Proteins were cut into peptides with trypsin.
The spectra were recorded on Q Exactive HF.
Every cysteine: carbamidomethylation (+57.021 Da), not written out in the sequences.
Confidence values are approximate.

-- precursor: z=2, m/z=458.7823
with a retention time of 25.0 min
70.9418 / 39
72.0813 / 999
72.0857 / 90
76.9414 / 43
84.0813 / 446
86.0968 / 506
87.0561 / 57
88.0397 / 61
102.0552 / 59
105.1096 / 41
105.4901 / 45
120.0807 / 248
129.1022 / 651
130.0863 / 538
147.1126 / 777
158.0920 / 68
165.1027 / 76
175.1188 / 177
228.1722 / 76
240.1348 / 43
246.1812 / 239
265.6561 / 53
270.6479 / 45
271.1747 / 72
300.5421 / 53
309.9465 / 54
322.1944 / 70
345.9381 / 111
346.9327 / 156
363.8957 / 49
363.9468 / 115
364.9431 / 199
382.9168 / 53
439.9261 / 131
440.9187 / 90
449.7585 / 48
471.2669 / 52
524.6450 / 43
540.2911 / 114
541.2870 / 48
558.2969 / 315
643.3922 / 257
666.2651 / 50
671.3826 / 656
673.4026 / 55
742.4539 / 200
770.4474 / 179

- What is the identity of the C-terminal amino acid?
  Lysine (K)

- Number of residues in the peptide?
  8 residues long.

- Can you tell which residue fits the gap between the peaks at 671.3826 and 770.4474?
  Measured gap 99.0648 versus residue mass 99.0684: a match to valine (V).

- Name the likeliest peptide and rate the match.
  1. SRNLSIVK: 0.98

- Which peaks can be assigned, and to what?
  147.1126 (y1) | 246.1812 (y2) | 471.2669 (b4) | 558.2969 (b5) | 671.3826 (b6) | 770.4474 (b7) | 129.1022 (y1-H2O) | 130.0863 (y1-NH3) | 228.1722 (y2-H2O) | 540.2911 (b5-H2O) | 270.6479 (b5-H2O++) | 643.3922 (a6) | 742.4539 (a7) | 72.0813 (immonium V) | 84.0813 (immonium K-NH3) | 86.0968 (immonium L/I) | 87.0561 (immonium N)